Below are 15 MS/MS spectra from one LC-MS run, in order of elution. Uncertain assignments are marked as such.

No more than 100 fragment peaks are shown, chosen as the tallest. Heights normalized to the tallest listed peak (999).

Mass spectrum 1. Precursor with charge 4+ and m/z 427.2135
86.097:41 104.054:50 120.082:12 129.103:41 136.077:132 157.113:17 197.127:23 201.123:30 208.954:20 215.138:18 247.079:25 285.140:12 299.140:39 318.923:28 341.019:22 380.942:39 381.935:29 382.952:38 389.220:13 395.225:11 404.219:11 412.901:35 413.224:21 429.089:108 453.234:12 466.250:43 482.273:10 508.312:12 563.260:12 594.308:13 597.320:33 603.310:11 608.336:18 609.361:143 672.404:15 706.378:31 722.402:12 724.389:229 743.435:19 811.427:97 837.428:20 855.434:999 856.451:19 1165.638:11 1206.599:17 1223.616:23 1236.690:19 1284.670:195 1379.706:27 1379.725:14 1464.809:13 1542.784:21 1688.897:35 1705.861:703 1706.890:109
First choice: YYGVQFHPEVTHTK [90%]
Explained peaks: imm. F 120.082, y1-18 129.103, imm. Y 136.077, a2 299.140, y10-18(2+) 603.310, y7 811.427, y10-17 1206.599, y10 1223.616, y12 1379.706, y13 1542.784

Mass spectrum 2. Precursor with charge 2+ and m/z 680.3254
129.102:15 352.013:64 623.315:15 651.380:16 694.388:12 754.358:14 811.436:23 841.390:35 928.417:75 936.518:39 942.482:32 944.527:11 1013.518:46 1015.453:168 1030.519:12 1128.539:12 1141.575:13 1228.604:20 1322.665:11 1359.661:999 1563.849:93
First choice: MSQAMMELYKK [90%]
Explained peaks: y1-18 129.102, y6 811.436, y7 942.482, y8 1013.518, y9 1141.575, y10 1228.604
Probably co-isolated: AGTLSSSMEVYGR, 2+, precursor 679.32. Ions: y5 623.315, y6 754.358, y7 841.390, y8 928.417, y9 1015.453, y10 1128.539

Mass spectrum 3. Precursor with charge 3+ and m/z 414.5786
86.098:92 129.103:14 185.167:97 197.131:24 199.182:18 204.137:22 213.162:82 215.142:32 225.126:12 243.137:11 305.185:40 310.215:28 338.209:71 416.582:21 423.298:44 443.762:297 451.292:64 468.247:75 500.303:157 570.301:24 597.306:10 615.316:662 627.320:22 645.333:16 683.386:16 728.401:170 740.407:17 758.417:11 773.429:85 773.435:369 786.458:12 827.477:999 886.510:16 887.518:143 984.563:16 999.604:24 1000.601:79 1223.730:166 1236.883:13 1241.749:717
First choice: ELIIGDRQIGK [90%]
Explained peaks: imm. L/I 86.098, y1-18 129.103, y2 204.137, a2 215.142, b2-18 225.126, b2 243.137, b3-18 338.209, y8(2+) 443.762, b4-18 451.292, y9(2+) 500.303, y7 773.429, y8 886.510, y9 999.604
Probably co-isolated: VLFYTGK, 2+, precursor 414.24. Ions: b2 213.162, y3 305.185, y4 468.247, y5 615.316, y6 728.401

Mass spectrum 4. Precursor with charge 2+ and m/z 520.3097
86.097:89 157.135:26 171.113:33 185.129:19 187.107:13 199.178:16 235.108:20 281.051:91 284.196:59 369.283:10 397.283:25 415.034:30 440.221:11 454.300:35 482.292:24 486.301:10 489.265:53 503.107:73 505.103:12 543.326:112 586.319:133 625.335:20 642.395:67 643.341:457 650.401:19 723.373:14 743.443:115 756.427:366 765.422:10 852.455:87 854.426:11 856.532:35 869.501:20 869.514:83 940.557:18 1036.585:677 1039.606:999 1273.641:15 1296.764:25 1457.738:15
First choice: IAVIPGDGIGK [60%]; else IAVIGPDGIGK [30%]
Two adjacent residues could be the other way round.
Explained peaks for the first candidate: imm. L/I 86.097, a2 157.135, b2 185.129, y2-17 187.107, b3 284.196, a4 369.283, b4 397.283, y5 489.265, y7-18 625.335, y7 643.341, y8 756.427

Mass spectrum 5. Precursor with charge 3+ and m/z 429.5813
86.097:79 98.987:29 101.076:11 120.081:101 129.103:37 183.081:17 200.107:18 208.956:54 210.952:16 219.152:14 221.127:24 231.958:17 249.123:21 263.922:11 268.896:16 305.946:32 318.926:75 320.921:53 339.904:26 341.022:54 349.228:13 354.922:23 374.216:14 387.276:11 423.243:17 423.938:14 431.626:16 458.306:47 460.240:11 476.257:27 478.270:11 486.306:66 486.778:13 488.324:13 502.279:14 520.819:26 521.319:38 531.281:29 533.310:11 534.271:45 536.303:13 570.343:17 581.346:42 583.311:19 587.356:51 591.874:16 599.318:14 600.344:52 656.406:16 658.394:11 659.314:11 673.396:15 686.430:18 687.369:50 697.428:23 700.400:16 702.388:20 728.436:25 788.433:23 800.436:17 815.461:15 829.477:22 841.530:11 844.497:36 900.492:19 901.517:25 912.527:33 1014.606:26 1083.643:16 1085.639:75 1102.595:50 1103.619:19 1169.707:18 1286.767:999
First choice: FVKPLDEALVR [90%]
Explained peaks: imm. L/I 86.097, imm. F 120.081, a2 219.152, y3 387.276, y4 458.306, y9(2+) 520.819, y10(2+) 570.343, y5 587.356, b6 700.400, y6 702.388, y7 815.461, b8 900.492, y8 912.527, prec 1286.767

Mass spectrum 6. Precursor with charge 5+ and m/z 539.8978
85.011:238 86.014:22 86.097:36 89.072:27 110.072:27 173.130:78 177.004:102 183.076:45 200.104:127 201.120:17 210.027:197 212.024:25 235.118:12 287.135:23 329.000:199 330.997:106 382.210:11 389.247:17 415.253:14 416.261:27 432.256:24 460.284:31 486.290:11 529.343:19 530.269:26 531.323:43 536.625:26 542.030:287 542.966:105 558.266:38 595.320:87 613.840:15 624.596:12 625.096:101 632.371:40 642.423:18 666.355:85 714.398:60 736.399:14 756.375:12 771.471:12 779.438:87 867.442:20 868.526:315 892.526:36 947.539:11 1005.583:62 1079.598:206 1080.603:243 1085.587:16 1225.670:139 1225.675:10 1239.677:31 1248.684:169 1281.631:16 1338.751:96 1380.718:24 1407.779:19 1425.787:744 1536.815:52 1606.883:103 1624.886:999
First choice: SLPHVNVGTIGHVDHGKTTLTAALTR [60%]
Explained peaks: imm. L/I 86.097, imm. H 110.072, a2 173.130, b2 201.120, y3 389.247, y4 460.284, y5 531.323, y6 632.371, y9 947.539, y24-17(2+) 1239.677

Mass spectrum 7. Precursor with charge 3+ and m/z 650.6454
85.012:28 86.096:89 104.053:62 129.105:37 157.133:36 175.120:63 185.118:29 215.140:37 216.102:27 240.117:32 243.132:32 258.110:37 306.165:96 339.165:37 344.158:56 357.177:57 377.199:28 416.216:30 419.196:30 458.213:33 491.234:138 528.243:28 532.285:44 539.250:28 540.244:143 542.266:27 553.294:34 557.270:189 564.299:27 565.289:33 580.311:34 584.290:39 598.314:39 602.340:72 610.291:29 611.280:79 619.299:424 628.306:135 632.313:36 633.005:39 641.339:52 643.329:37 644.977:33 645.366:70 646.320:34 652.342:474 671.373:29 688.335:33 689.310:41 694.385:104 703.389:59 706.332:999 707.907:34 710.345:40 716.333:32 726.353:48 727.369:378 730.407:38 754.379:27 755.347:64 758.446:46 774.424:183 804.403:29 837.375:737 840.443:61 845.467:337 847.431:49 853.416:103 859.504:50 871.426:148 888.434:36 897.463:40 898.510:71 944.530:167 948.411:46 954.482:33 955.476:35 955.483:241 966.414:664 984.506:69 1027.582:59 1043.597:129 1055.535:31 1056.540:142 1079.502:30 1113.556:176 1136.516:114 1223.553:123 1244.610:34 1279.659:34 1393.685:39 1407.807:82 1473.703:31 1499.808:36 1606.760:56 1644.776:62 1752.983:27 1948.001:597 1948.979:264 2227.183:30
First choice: ASNAGGVAVSGLEMSQNAMR [99%]
Explained peaks: imm. L/I 86.096, imm. M 104.053, y1 175.120, y2 306.165, b4 344.158, y3 377.199, y7(2+) 419.196, y4 491.234, b7-18 539.250, y9(2+) 540.244, b7 557.270, b8-18 610.291, b8-17 611.280, y5 619.299, b8 628.306, prec-17(3+) 644.977, y13-18(2+) 688.335, y6-17 689.310, y6 706.332, b9-17 710.345, b9 727.369, y7 837.375, b11-18 853.416, b11 871.426, y8-18 948.411, y8 966.414, b12 984.506, y9 1079.502, b13 1113.556, y10 1136.516, y11 1223.553, b14 1244.610, y16 1606.760, b18 1644.776

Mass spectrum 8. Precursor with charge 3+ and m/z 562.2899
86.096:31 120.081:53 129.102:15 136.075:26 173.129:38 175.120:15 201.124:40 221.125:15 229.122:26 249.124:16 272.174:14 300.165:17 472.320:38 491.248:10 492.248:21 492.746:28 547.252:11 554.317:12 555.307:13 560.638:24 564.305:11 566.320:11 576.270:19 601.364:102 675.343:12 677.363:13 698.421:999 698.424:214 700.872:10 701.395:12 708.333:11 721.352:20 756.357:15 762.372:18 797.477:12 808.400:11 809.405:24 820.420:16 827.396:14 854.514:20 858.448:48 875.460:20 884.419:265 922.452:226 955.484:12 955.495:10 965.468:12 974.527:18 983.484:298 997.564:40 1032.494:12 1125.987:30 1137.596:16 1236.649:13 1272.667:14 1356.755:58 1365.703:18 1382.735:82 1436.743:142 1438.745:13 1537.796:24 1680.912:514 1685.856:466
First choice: FTAEVYVLSKEEGGR [90%]
Explained peaks: imm. L/I 86.096, imm. F 120.081, imm. Y 136.075, y1 175.120, a2 221.125, b2 249.124, y5 547.252, y6 675.343, y7 762.372, y8 875.460, y9 974.527, y10 1137.596, y11 1236.649, y12 1365.703, y13 1436.743, y14 1537.796

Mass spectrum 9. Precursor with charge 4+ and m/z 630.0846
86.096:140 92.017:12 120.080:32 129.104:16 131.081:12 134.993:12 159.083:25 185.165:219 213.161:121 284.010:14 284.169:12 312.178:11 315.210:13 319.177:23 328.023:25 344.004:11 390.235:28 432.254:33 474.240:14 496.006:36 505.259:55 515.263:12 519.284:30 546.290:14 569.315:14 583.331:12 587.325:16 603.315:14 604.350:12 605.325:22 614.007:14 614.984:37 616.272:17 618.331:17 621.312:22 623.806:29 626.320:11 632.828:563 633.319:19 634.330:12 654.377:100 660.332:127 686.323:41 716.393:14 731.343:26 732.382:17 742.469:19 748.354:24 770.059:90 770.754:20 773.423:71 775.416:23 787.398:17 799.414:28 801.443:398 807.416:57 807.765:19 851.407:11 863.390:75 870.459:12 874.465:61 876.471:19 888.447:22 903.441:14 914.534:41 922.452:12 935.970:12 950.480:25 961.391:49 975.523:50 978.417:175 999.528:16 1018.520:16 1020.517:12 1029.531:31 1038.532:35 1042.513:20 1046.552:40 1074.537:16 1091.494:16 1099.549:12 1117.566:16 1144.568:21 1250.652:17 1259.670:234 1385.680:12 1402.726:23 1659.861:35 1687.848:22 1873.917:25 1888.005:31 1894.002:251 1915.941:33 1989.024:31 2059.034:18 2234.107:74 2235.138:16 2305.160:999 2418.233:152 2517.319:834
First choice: VLASASTLDKELRDGATGNIDAATK [99%]
Explained peaks: imm. L/I 86.096, y1-18 129.104, a2 185.165, b2 213.161, y4 390.235, y5 505.259, y7 732.382, y18-17(2+) 935.970, b19(2+) 950.480, y11 1018.520, y20-18(2+) 1029.531, y20(2+) 1038.532, y22(2+) 1117.566, y23-17(2+) 1144.568, y14-17 1385.680, y14 1402.726, y16 1659.861, y18 1888.005, y19 1989.024, y20-17 2059.034, y22 2234.107, y23 2305.160, y24 2418.233, prec 2517.319

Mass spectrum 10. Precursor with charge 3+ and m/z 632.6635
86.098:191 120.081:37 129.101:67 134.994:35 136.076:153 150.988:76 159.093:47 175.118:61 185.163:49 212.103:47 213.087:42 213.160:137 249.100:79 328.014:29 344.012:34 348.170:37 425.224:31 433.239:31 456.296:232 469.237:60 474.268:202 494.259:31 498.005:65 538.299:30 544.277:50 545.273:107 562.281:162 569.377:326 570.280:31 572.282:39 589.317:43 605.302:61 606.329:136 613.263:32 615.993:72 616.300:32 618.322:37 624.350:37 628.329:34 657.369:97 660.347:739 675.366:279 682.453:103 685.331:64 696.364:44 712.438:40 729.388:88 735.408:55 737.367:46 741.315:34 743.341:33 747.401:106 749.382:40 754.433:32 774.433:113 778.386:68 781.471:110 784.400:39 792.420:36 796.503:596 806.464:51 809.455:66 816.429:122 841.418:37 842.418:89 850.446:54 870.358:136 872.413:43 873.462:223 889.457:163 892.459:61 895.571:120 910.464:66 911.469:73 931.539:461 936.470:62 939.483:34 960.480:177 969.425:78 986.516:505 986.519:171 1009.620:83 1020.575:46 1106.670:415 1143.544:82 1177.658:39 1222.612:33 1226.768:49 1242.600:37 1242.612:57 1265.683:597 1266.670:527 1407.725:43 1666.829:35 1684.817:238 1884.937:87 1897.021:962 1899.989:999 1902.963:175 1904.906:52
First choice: YLAQGTIYPDVIESAGAK [90%]
Explained peaks: imm. L/I 86.098, y1-18 129.101, imm. Y 136.076, y5 433.239, y6 562.281, y7 675.366, b7-18 729.388, b7 747.401, y8 774.433, y9 889.457, b8-18 892.459, b8 910.464, b8+i 911.469, y10 986.516
Probably co-isolated: ASPNVNILPALR, 2+, precursor 632.87. Ions: y1 175.118, b5 469.237, y5 569.377, b7 696.364, y7 796.503, y8 895.571, y10 1106.670

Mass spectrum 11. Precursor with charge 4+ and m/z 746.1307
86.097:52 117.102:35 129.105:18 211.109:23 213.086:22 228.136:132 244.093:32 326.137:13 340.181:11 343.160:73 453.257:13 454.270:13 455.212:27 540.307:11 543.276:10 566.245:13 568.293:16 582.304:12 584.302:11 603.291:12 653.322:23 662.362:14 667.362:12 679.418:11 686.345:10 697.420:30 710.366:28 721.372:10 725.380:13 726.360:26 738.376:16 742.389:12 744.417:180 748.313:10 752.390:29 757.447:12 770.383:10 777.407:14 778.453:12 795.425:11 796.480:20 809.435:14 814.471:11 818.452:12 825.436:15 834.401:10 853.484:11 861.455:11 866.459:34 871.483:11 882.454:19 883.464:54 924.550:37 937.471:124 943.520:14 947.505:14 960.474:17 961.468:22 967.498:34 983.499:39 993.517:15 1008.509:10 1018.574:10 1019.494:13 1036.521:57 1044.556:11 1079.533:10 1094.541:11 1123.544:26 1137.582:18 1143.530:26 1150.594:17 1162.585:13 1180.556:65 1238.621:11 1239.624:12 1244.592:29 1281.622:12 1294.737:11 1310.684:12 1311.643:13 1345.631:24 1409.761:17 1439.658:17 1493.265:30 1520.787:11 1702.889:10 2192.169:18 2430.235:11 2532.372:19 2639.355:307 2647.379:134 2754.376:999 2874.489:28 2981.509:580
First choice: VQDPLEIVGLRDTTVTTC(cam)TGVEM(ox)FRK [90%]
Explained peaks: imm. L/I 86.097, b2-17 211.109, internal DP 213.086, b2 228.136, internal QD 244.093, b3-17 326.137, b3 343.160, internal DPLE 455.212, y5-64 662.362, b13-17(2+) 710.366, y5 726.360, b7-18 777.407, b7 795.425, y7-64 818.452, y6 825.436, y7 882.454, y8 983.499, y9-64 1079.533, y9 1143.530, y20(2+) 1150.594, y10 1244.592, y11-64 1281.622, y11 1345.631, b14-17 1520.787, y23 2639.355, y24 2754.376, prec 2981.509

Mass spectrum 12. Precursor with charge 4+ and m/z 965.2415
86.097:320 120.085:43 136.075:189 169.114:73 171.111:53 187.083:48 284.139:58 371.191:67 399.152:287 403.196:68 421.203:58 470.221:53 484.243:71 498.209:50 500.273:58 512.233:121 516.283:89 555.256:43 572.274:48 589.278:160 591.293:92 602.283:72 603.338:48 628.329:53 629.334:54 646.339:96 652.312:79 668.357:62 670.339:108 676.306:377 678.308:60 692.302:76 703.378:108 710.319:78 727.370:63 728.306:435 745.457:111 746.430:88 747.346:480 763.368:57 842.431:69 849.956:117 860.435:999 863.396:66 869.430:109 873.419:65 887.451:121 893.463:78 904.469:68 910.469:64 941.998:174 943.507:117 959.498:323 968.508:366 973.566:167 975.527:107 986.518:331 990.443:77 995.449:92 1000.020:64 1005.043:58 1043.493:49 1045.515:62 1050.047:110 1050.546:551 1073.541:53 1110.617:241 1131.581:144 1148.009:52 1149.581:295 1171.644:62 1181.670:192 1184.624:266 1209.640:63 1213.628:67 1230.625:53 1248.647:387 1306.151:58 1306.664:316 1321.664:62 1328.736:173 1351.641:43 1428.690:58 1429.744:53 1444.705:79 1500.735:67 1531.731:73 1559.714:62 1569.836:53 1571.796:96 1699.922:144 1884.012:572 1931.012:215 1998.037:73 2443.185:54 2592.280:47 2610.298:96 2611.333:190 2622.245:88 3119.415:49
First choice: EGSITSIQAVYVPADDLTDPSPATTFAHLDATVVLSR [90%]
Explained peaks: imm. L/I 86.097, imm. Y 136.075, internal PATT 371.191, internal PADD 399.152, b5-18 470.221, internal PADDL 512.233, y18(3+) 628.329, b7-18 670.339, y7 745.457, y16(2+) 849.956, b9-18 869.430, b9 887.451, y17(2+) 893.463, y18(2+) 941.998, b10-18 968.508, y9 973.566, b10 986.518, y20(2+) 1050.047, y10 1110.617, b11-18 1131.581, b11 1149.581, y11 1181.670, b12-18 1230.625, b12 1248.647, y12 1328.736, y19 1998.037, y25-18 2592.280, y25 2610.298

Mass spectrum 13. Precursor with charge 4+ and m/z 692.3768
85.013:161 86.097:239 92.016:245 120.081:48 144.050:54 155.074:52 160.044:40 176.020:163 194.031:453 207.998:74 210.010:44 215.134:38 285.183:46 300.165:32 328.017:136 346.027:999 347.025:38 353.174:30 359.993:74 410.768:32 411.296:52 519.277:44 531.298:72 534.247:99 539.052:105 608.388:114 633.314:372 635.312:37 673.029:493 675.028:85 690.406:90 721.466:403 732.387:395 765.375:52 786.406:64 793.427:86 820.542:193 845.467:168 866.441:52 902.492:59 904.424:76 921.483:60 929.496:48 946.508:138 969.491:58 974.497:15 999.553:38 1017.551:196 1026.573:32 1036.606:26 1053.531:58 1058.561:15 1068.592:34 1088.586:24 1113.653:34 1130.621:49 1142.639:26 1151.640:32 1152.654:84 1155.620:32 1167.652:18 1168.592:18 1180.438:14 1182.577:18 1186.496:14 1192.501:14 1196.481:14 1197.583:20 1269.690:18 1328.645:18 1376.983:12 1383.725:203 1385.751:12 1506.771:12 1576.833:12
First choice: AGRPLLIVSEDVEGEALATLVVNNMR [90%]
Explained peaks: imm. L/I 86.097, b8(2+) 410.768, y4 534.247, b6 608.388, y5 633.314, b7 721.466, y6 732.387, b8 820.542, y7 845.467, b18-17(2+) 902.492, y8-17 929.496, y8 946.508, y9-18 999.553, y9 1017.551, b10 1036.606, y10 1130.621, b11 1151.640

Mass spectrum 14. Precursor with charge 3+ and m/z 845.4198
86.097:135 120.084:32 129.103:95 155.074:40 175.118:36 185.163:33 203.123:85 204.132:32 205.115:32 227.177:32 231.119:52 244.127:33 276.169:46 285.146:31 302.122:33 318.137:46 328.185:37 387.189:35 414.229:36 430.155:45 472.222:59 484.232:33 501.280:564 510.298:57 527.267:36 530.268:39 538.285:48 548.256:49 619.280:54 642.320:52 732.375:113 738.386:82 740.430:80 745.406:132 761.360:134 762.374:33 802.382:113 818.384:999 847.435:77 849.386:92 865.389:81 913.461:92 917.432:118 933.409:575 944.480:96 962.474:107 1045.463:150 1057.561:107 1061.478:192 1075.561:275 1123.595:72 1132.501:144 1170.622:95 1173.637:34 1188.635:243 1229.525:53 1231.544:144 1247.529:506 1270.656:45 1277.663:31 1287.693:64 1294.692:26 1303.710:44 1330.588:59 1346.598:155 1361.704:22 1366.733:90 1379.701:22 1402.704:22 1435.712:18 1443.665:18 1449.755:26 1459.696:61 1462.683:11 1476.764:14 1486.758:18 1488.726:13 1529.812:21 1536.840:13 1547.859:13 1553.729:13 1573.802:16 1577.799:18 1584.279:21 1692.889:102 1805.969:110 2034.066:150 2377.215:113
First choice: VMSMVDSVLLLVDAQDGP(ox)M(ox)PQTR [90%]
Explained peaks: imm. L/I 86.097, y1 175.118, a2 203.123, internal LL 227.177, b2 231.119, y2 276.169, internal LVD 328.185, internal DAQD 430.155, y4 501.280, b5 548.256, y6 761.360, y7 818.384, b8 849.386, y8 933.409, b9 962.474, b10-18 1057.561, y9 1061.478, b10 1075.561, y10 1132.501, b11-18 1170.622, b11 1188.635, y11-18 1229.525, y11 1247.529, b12 1287.693, y12 1346.598, y13 1459.696

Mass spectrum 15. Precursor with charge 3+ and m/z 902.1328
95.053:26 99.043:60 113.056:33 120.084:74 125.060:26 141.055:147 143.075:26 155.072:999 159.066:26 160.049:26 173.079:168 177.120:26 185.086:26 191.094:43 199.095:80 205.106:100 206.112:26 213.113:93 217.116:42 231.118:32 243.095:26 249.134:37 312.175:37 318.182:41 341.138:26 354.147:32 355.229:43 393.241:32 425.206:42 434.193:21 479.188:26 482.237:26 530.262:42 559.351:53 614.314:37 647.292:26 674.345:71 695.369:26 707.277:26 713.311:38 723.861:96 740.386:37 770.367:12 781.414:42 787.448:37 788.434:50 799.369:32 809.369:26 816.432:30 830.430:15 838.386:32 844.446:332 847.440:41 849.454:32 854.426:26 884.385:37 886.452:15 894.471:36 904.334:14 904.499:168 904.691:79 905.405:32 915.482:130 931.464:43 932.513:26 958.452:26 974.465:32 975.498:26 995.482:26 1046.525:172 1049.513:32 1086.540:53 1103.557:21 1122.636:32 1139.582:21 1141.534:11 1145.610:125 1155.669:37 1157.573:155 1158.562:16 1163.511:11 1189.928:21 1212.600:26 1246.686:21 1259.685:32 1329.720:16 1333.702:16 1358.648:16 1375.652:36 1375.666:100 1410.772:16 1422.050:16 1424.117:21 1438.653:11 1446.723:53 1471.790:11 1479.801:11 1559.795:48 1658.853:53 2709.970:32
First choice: FPDPAANPYLAFAALVMAGLDGIQNK [90%]
Explained peaks: imm. F 120.084, y6 674.345, b7 713.311, y8 844.446, y9 915.482, y10 1046.525, b10 1086.540, y11 1145.610, b11 1157.573, y13 1329.720, b13-17 1358.648, b13 1375.666, b14 1446.723, b15 1559.795, b16 1658.853

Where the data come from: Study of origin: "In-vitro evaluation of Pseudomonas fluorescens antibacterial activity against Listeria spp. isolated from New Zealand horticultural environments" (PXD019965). Source species: Pseudomonas fluorescens. Cultures grown 24 h in BHI broth, pelleted; whole-cell lysates urea-denatured, cysteines alkylated with iodoacetamide, trypsin digested; nanoLC-MS/MS on TripleTOF 6600 with information-dependent acquisition, ProteinPilot search against UniProt P. fluorescens. Sample conditions: material: cells; medium: BHI broth; time: 24 h growth; extract: whole-cell lysate, tryptic digest. Protease: trypsin. Acquisition instrument: TripleTOF 6600.